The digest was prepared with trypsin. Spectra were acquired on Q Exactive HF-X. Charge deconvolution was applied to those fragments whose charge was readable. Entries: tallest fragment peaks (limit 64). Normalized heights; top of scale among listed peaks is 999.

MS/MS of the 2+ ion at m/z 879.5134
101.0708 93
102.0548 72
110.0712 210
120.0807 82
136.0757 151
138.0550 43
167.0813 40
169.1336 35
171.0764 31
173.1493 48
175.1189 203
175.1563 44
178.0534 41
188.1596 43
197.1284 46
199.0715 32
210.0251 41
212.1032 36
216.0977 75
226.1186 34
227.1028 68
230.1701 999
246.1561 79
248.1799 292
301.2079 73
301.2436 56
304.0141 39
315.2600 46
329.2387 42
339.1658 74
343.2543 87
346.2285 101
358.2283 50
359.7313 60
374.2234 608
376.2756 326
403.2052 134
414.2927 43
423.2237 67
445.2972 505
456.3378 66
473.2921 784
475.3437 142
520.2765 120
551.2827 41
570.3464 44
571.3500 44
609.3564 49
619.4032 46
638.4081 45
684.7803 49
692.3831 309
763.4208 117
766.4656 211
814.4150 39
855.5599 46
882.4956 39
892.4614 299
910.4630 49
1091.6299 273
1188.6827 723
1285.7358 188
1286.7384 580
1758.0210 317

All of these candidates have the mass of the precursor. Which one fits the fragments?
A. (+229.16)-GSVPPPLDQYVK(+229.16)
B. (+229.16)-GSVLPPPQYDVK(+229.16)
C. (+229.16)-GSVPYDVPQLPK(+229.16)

Choice A, (+229.16)-GSVPPPLDQYVK(+229.16).

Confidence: 99%
Interpreted peaks:
- 101.07: Q immonium
- 136.08: Y immonium
- 169.13: internal VP-CO
- 197.13: internal VP
- 230.17: whole tag
- 346.23: a2
- 374.22: b2
- 376.28: y1
- 423.22: internal PPLD
- 445.30: a3
- 473.29: b3
- 475.34: y2
- 520.28: internal PPPLD
- 551.28: internal PPLDQ
- 570.35: b4
- 638.41: y3
- 766.47: y4
- 1091.63: y7
- 1188.68: y8
- 1285.74: y9
- 1758.02: p